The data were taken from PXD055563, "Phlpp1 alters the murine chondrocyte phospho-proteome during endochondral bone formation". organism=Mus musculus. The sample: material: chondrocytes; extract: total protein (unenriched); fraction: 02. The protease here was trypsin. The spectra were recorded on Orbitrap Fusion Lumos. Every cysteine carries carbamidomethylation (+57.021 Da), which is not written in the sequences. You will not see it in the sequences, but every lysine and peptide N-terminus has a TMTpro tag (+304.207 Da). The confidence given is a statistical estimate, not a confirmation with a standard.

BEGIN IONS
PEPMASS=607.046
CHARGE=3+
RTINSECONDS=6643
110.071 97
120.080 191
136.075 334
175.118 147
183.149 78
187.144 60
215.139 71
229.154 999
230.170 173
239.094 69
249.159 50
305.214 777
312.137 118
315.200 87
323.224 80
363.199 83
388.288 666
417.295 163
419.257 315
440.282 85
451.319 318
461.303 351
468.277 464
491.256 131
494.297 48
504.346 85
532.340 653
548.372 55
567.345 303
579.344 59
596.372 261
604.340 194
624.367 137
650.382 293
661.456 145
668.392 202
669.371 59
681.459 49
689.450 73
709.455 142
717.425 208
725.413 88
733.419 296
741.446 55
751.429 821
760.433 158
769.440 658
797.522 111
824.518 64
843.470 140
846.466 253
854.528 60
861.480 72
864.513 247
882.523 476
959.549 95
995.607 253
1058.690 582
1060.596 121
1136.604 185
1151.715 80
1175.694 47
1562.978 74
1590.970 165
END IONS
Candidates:
1) YVTTLLYKPI [99%]
Modifications: only the fixed ones
Molecular formula: C76[13C]14H145N13[15N]4O21
Monoisotopic mass: 1818.1152 Da
Matched peaks: 136.08 is Y immonium, 187.14 is internal TL-CO, 215.14 is internal TL, 229.15 is y2, 305.21 is intact tag, 440.28 is a1, 468.28 is b1, 567.35 is b2, 596.37 is internal YK, 650.38 is b3-H2O, 661.46 is y3, 668.39 is b3, 709.46 is internal LYK, 741.45 is a4, 751.43 is b4-H2O, 769.44 is b4, 824.52 is y4, 854.53 is a5, 864.51 is b5-H2O, 882.52 is b5, 995.61 is b6, 1562.98 is a8, 1590.97 is b8